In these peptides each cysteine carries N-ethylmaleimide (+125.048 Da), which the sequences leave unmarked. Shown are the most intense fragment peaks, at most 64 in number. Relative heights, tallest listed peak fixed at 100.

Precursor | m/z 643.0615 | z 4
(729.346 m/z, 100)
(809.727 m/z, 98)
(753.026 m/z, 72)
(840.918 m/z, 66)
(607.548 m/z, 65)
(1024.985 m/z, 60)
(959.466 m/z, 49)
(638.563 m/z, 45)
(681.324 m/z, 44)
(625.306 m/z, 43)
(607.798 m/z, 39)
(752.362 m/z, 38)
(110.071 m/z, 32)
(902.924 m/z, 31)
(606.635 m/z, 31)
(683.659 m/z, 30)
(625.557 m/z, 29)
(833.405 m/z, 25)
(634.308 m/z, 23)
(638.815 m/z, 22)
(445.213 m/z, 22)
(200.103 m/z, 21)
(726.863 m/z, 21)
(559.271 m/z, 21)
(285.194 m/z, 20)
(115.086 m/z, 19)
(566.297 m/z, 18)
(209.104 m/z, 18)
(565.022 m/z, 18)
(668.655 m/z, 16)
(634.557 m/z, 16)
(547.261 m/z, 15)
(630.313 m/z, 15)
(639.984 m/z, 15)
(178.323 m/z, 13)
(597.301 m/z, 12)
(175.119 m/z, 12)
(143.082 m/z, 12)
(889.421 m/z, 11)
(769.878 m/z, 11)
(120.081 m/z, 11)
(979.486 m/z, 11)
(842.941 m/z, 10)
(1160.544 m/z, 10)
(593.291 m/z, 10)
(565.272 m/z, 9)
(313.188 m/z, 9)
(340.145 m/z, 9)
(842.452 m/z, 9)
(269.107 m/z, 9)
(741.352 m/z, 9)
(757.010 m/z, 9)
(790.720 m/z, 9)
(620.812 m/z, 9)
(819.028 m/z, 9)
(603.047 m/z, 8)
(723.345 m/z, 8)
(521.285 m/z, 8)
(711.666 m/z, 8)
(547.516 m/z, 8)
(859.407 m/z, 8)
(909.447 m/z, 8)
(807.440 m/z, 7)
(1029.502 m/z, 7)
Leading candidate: AAGLAHMISTMRPDIDHADEYVR
Certainty: 99%
Calculated mass: 2568.2213 Da
Mass error: -1.7 ppm
Observed mass: 2568.217 Da
Order not fixed by the main ion series: T10-D14, I15-D16, Y21-V22
Peak identities: Imm-H at 110.071; a2 at 115.086; b2 at 143.082; y1 at 175.119; b3 at 200.103; int. AH at 209.104; int. HM at 269.107; a4 at 285.194; b4 at 313.188; int. AHM at 340.145; y7 2+ at 445.213; b6 at 521.285; y9 2+ at 559.271; y4 at 566.297; y20 4+ at 593.291; b17 3+ at 606.635; y21 4+ at 607.548; y21 4+ isotope at 607.798; y22 4+ at 625.306; y22 4+ isotope at 625.557; b18 3+ at 630.313; p-H2O 4+ at 638.563; p-NH3 4+ at 638.815; y16 3+ at 639.984; b19 3+ at 668.655; y5 at 681.324; y17 3+ at 683.659; b20 3+ at 711.666; b14 2+ at 726.863; y18 3+ at 729.346; y6 at 752.362; y19 3+ at 753.026; y20 3+ at 790.720; y21 3+ at 809.727; y22 3+ at 833.405; b16 2+ at 840.918; y14 2+ at 859.407; y7 at 889.421; y15 2+ at 902.924; b17 2+ at 909.447; y16 2+ at 959.466; y17 2+ at 1024.985

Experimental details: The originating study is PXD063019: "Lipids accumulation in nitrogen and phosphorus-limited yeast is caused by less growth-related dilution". The study's record names Yarrowia lipolytica and Rhodotorula toruloides. Experimental condition: strain: IFO0880; material: cells; method: label-free data-dependent acquisition, Orbitrap Fusion Lumos. Digestion: trypsin. Fragmentation was carried out by HCD.